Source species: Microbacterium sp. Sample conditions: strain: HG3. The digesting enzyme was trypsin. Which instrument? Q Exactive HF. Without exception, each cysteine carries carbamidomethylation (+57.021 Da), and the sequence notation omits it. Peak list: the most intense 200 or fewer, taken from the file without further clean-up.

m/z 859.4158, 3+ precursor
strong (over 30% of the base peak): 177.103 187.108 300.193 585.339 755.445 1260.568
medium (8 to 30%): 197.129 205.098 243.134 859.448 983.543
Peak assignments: y5 585.339 | y7 755.445 | y9 983.543 | b2 187.108 | b3 300.193 | b12 1260.568 | int(VP) 197.129
Likeliest peptide: SVIITDDDADQSWFDLAVPVVDR [probable, 90%]
Mods: none; Elemental formula: C114H174N28O40; Calculated monoisotopic mass: 2575.2442 Da; Precursor error: -7.2 ppm; Matched intensity: 69%; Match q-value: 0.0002